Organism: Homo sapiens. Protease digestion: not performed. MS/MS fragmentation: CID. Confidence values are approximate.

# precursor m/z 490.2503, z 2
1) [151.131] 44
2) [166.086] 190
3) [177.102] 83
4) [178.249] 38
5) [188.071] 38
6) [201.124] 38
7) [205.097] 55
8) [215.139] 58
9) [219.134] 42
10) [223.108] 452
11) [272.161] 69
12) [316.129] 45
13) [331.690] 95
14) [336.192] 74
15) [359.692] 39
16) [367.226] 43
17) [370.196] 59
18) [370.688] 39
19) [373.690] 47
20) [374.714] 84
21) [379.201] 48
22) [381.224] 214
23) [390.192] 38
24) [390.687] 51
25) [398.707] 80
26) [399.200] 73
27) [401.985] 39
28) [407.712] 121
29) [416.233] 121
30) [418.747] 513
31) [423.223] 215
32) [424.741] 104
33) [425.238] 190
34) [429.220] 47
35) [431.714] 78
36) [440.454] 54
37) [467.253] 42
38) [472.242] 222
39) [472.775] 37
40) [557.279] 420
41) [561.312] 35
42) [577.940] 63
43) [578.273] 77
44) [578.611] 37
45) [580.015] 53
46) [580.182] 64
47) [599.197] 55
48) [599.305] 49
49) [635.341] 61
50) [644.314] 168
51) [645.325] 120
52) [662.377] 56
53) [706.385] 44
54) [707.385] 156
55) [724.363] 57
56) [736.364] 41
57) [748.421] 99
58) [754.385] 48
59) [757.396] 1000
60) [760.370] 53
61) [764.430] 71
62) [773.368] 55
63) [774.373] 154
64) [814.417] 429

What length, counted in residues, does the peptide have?
Peptide length = 9 residues.

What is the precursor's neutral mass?
978.486 Da, i.e. (m/z − 1.00728) × 2.

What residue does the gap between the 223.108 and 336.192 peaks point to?
The interval measures 113.084 and matches leucine or isoleucine (L/I), residue mass 113.084.

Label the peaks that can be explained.
y1 (166.086); internal SL (201.124); y2-H2O (205.097); y2 (223.108); y3 (336.192); b7-H2O^2 (370.196); b7-NH3^2 (370.688); b7^2 (379.201); b8-H2O^2 (398.707); b8-NH3^2 (399.200); b8^2 (407.712); y4 (423.223); b4 (429.220); b5 (557.279); b6 (644.314); y7 (736.364); b7 (757.396); b8 (814.417)

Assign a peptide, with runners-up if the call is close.
SRNAQSLGF
Confidence in the match: 99%

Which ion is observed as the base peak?
The annotation at m/z 757.396 is b7, which stands for the first 7 residues (SRNAQSL), charge 1+.